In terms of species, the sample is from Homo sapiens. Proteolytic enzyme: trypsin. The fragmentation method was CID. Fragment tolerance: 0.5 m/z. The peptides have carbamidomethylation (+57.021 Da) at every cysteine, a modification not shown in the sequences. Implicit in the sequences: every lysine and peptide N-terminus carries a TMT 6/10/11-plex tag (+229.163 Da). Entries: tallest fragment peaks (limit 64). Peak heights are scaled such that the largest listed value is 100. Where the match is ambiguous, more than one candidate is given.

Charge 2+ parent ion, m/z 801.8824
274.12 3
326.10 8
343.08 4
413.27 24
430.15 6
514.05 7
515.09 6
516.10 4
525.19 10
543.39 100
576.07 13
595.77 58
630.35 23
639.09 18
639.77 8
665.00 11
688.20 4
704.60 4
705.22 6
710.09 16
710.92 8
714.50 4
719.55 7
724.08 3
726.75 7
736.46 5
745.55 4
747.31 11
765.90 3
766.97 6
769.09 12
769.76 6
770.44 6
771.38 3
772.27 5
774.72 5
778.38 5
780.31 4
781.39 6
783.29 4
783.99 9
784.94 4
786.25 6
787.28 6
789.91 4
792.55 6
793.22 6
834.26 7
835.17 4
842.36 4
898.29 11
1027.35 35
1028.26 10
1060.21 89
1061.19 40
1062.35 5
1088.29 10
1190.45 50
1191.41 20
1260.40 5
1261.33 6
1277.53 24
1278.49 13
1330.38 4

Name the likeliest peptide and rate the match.
ISIPEEEYSCF
Reliability: high, 99%

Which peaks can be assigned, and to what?
543.39 b3 | 1060.21 y8 | 1190.45 b8 | 1061.19 y8 iso1 | 1027.35 b7 | 1277.53 b9 | 1191.41 b8 iso1 | 576.07 y4 | 1278.49 b9 iso1 | 769.09 b5 | 898.29 b6 | 1028.26 b7 iso1 | 525.19 b3-H2O | 326.10 y2 | 834.26 y6 | 430.15 b2 | 705.22 y5 | 1260.40 y10 | 343.08 b1 | 835.17 y6 iso1

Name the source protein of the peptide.
Natural resistance-associated macrophage protein 2 (SLC11A2, P49281), residues 55 to 65.